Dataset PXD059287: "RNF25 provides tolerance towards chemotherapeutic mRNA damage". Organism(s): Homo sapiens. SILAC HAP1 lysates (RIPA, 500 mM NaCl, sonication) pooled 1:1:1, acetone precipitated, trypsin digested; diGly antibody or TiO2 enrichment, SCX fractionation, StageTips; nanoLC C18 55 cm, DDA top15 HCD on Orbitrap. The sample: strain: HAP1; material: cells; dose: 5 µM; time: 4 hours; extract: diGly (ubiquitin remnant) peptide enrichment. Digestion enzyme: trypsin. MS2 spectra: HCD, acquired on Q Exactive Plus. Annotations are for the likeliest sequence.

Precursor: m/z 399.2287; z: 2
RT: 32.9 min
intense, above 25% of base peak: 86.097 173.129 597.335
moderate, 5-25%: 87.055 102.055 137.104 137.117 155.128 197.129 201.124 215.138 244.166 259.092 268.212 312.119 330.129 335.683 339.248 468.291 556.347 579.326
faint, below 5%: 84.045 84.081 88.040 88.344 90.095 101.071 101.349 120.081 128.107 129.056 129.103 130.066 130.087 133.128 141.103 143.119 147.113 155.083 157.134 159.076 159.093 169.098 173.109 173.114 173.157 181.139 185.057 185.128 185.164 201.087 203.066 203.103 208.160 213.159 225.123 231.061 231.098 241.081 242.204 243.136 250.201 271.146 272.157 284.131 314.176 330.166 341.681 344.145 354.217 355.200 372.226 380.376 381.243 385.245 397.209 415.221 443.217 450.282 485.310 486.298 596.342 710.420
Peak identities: 84.045 imm E-H2O; 86.097 imm L/I; 102.055 imm E; 137.117 y1-H2O; 155.128 y1; 157.134 internal AL-CO; 173.129 a2; 185.128 internal AL; 201.087 internal EA; 201.124 b2; 215.138 internal LE-CO; 225.123 internal LE-H2O; 231.098 internal EE-CO; 241.081 internal EE-H2O; 243.136 internal LE; 250.201 y2-H2O; 259.092 internal EE; 268.212 y2; 312.119 internal EEA-H2O; 330.129 internal EEA; 330.166 b3; 339.248 y3; 443.217 internal LEEA; 450.282 y4-H2O; 468.291 y4; 579.326 y5-H2O; 597.335 y5; 710.420 y6
Top candidate: SLEEALK(+8.01)
ID confidence: very high
Molecular formula: C28[13C]6H60N6[15N]2O13; Monoisotopic mass: 796.4422 Da; Error: +0.8 ppm; Protein match: Transmembrane protein 214 (TMEM214, Q6NUQ4); Stretches of unproven order: none